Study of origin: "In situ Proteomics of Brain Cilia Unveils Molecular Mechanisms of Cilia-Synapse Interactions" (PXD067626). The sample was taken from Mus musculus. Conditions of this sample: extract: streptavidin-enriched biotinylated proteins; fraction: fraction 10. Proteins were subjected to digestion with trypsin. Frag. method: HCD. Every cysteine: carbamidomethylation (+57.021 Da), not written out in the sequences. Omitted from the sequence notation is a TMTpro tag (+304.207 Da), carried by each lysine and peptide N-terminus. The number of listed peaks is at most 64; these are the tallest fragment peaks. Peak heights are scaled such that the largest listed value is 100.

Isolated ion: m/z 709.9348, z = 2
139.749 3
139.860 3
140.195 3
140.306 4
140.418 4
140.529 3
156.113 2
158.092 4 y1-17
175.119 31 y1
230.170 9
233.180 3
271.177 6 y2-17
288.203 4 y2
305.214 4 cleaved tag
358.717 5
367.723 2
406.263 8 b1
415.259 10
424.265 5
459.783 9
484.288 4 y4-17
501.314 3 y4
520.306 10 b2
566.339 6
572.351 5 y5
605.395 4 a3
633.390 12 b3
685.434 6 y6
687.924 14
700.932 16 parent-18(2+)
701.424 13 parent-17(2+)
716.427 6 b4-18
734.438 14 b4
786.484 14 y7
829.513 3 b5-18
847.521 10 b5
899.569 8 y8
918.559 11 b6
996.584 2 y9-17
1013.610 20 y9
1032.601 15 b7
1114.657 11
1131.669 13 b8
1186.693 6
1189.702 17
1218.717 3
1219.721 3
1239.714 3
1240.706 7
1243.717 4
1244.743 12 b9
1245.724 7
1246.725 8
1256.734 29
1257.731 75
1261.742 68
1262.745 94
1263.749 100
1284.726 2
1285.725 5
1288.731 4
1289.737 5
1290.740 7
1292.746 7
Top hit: TNITLANVIR, confident, 99%
Formula: C56[13C]7H112N16[15N]2O18; Matched intensity: 32%; Cleavages seen: 9 of 9; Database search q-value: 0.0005; From protein: Actin-binding protein WASF2 (Wasf2, Q8BH43); Species: Mus musculus; Observed mass: 1417.855 Da; Order taken from the database: none